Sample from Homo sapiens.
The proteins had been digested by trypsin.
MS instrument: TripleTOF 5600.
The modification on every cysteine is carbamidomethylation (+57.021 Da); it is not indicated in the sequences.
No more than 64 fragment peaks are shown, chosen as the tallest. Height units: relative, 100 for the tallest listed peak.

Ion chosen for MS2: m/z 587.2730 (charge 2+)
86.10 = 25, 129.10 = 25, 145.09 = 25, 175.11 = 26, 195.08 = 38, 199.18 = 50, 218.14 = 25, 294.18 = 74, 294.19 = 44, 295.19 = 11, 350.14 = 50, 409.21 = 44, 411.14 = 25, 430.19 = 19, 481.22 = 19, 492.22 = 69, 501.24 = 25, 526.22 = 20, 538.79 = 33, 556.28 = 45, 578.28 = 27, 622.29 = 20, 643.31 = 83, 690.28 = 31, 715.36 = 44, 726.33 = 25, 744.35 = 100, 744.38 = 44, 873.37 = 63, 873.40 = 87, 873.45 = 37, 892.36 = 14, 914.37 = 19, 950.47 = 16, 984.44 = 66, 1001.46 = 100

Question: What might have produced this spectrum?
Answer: ATQETSFDFK
Assignment confidence: 99%

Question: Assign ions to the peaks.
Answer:
294.18: y2
409.21: y3
430.19: b4
492.22: y8-H2O(2+)
501.24: y8(2+)
556.28: y4
578.28: prec-H2O(2+)
643.31: y5
726.33: y6-H2O
744.35: y6
873.40: y7
984.44: y8-NH3
1001.46: y8

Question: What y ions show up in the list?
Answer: y2, y3, y4, y5, y6, y7 and y8.

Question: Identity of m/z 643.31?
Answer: Assignment for m/z 643.31: y5, i.e. the last 5 residues (SFDFK), charge 1+.